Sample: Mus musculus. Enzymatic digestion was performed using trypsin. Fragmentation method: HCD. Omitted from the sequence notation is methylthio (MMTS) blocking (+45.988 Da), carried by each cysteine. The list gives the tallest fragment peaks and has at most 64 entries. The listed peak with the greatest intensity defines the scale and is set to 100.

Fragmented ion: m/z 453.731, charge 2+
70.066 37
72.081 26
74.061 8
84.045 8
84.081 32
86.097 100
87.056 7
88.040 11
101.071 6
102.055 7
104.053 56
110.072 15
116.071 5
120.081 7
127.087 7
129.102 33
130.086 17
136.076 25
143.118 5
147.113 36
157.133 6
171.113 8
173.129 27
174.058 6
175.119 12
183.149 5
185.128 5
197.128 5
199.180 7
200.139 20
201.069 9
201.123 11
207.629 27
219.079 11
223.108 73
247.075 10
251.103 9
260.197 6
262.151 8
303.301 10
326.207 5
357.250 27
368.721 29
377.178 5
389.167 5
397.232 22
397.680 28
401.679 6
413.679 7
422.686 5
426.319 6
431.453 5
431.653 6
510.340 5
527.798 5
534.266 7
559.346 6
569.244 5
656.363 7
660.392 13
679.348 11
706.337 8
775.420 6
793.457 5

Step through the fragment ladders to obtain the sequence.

The precursor appears at m/z 453.731 with charge 2+; its neutral mass is 905.447 Da.

y ladder, starting at 19.018 for water plus a proton, read from the C-terminus:
y1 147.113: +128.095 = K
y2 260.197: +113.084 = L/I
y3 357.250: +97.053 = P
y5 559.346: +202.096 = possibly A + M, or T + T (order not shown)
y6 660.392: +101.046 = T
y7 775.420: +115.028 = D
Between the last y ion and the whole peptide (MH+): 131.03 = M

Together the steps give MDT[202.096 Da]PLK, with each open stretch written as its mass. Mass does not tell L from I, so L stands for either.

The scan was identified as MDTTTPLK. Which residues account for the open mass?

TT accounts for the 202.096 gap (calc. 202.095).
The peptide's calculated mass is 905.453 Da.

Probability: 99%
Peak identities:
mz,ion
70.066,imm P
74.061,imm T
84.081,imm K-NH3
86.097,imm L/I
88.040,imm D
104.053,imm M
129.102,y(1)-H2O
130.086,y(1)-NH3
147.113,y(1)
219.079,a(2)
247.075,b(2)
260.197,y(2)
357.250,y(3)
559.346,y(5)
660.392,y(6)
775.420,y(7)